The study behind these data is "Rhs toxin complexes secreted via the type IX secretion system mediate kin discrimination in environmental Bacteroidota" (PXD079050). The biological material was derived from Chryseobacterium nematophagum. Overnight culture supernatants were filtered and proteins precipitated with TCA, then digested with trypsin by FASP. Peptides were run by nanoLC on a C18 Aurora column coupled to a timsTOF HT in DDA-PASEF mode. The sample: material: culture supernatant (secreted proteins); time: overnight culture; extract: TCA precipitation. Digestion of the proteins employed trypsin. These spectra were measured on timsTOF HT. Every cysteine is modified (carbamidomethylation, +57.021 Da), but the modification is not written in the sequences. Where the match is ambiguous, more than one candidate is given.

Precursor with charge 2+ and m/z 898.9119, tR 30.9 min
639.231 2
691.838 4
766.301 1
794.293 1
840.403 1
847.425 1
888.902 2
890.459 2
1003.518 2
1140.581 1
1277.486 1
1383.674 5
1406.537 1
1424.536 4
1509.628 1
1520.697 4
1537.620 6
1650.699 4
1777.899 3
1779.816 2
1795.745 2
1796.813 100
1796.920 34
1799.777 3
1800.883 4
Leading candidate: FEGCYHGHSDSFLIK (prob. 0.90)
Modified residues: only the fixed ones
Elemental formula: C81H113N21O24S
Calculated monoisotopic mass: 1795.7988 Da
Matched intensity: 66%
Bond coverage: 7 of 14
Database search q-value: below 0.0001
Source protein: Glutamate-1-semialdehyde 2,1-aminomutase (hemL, A0A3M7TFZ2)
Organism: Chryseobacterium nematophagum
Stretches of unproven order: F1-E2, G3-Y5, G7-S11
Peak annotations: 639.23 (b(11) 2+), 766.30 (a(6)), 794.29 (b(6)), 1003.52 (y(9)), 1140.58 (y(10)), 1424.54 (b(12)), 1509.63 (a(13)), 1520.70 (y(13)), 1537.62 (b(13)), 1650.70 (b(14)), 1796.81 (precursor)